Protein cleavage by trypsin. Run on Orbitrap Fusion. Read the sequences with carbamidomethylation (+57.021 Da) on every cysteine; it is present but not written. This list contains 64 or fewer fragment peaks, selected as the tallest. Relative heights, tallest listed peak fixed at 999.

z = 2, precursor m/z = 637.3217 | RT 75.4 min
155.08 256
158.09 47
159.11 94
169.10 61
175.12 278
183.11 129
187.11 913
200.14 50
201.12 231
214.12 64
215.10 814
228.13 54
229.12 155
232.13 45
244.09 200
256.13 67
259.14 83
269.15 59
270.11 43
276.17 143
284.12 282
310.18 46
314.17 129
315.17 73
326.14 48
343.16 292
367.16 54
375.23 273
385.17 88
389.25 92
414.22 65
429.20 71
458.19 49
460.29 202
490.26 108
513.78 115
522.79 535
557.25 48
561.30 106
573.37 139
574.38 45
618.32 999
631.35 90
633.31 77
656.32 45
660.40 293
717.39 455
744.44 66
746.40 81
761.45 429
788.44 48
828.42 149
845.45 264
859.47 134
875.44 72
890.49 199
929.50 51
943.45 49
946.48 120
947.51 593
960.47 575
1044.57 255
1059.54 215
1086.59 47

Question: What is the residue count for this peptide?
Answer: 12 residues long.

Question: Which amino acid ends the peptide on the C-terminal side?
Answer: Arginine (R)

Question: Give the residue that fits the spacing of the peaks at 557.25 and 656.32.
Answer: That is a gap of 99.07, so it matches valine (V) (residue mass 99.07).

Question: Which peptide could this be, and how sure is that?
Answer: DVVDQVGADVTR
Reliability: very high
Runners-up: none found

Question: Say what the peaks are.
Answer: 158.09 = y1-NH3+, 175.12 = y1+, 183.11 = internal VT-H2O, 187.11 = a2+, 200.14 = internal QV-CO, 201.12 = internal VT, 215.10 = b2+, 228.13 = internal QV, 244.09 = internal DQ, 259.14 = y2-NH3+, 276.17 = y2+, 314.17 = b3+, 343.16 = internal VDQ, 375.23 = y3+, 414.22 = y8-H2O++, 429.20 = b4+, 490.26 = y4+, 557.25 = b5+, 561.30 = y5+, 618.32 = y6+, 656.32 = b6+, 717.39 = y7+, 828.42 = y8-NH3+, 845.45 = y8+, 943.45 = y9-NH3+, 960.47 = y9+, 1059.54 = y10+
Likely also present: LDPGETSLALTR (2+, m/z 636.84): 229.12 = b2+, 389.25 = y3+, 460.29 = y4+, 573.37 = y5+, 660.40 = y6+, 761.45 = y7+, 890.49 = y8+, 947.51 = y9+, 1044.57 = y10+